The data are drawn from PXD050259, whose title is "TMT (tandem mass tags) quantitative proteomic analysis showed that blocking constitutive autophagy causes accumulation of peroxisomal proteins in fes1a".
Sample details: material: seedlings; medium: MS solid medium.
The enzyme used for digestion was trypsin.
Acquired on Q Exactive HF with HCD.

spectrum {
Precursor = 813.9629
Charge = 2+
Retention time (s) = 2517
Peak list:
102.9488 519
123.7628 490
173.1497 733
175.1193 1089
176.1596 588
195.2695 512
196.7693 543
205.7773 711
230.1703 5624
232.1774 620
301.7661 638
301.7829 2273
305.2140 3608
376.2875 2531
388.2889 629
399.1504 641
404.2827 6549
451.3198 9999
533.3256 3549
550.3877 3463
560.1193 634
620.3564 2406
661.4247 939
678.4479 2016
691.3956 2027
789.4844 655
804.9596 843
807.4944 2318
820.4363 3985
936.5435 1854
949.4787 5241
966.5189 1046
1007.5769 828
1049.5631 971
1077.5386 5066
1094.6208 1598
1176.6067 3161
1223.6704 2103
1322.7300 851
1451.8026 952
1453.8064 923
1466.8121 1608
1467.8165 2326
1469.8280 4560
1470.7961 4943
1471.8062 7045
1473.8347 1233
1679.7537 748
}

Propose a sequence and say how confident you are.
{"(tmtpro)-VESAEEQVK(tmtpro)": 0.99}

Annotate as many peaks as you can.
ion	m/z
y1+	451.3198
y2+	550.3877
y3+	678.4479
y4+	807.4944
y6+	1007.5769
b1+	404.2827
b2+	533.3256
b3+	620.3564
b4+	691.3956
b5+	820.4363
b6+	949.4787
b7+	1077.5386
b8+	1176.6067
y3-NH3+	661.4247
y4-H2O+	789.4844
a1+	376.2875
precursor-H2O++	804.9596
cleaved tag	305.2140

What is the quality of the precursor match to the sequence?
The error is -0.6 ppm relative to the theoretical m/z of 813.9633.

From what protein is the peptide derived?
COP1-interactive protein 1 (CIP1, F4JZY1), residues 863 to 871 (not unique: other genes encoding it, 4).

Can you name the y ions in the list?
y1, y2, y3, y4 and y6.